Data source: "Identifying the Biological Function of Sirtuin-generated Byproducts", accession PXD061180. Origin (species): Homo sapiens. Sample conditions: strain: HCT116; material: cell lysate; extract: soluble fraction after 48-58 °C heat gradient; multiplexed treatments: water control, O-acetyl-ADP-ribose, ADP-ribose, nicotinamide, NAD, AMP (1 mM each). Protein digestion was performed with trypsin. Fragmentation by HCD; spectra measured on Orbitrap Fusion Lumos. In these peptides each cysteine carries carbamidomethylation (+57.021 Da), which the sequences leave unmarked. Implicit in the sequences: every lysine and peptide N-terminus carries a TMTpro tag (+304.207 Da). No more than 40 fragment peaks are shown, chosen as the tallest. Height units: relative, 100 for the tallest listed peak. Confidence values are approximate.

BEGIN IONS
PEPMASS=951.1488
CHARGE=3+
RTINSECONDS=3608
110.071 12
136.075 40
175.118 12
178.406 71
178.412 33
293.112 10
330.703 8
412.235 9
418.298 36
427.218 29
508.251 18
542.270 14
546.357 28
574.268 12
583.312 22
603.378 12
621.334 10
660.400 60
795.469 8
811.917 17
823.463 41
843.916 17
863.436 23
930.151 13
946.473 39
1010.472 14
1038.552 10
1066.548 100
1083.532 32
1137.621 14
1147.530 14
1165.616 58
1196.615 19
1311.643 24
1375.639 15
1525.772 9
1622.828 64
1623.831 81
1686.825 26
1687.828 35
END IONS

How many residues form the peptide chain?
Number of residues: 22.

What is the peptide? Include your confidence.
  IQGGYENVPTIDIHM[Oxidation]NQIGFER (confident)

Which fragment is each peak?
175.118 -> y1, 508.251 -> y4, 621.334 -> y5, 863.436 -> y7, 1010.472 -> y8, 1147.530 -> y9, 574.268 -> y9++, 1375.639 -> y11, 1686.825 -> y14, 843.916 -> y14++, 418.298 -> b1, 546.357 -> b2, 603.378 -> b3, 660.400 -> b4, 823.463 -> b5, 1066.548 -> b7, 1165.616 -> b8, 946.473 -> y8-CH4SO, 1083.532 -> y9-CH4SO, 542.270 -> y9-CH4SO++, 1196.615 -> y10-CH4SO, 1311.643 -> y11-CH4SO, 1525.772 -> y13-CH4SO, 1622.828 -> y14-CH4SO, 811.917 -> y14-CH4SO++, 795.469 -> a5, 1038.552 -> a7, 1137.621 -> a8, 293.112 -> int YE, 427.218 -> int PTID, 110.071 -> imm. H, 136.075 -> imm. Y, 1623.831 -> y14-CH4SO M+1, 1687.828 -> y14 M+1

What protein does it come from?
Procollagen-lysine,2-oxoglutarate 5-dioxygenase 1 (PLOD1, Q02809), residues 589 to 610.

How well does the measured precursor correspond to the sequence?
-1.7 ppm, based on a calculated m/z of 951.1504.

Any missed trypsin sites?
No missed sites.

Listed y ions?
y1, y4, y5, y7, y8, y9, y11 and y14.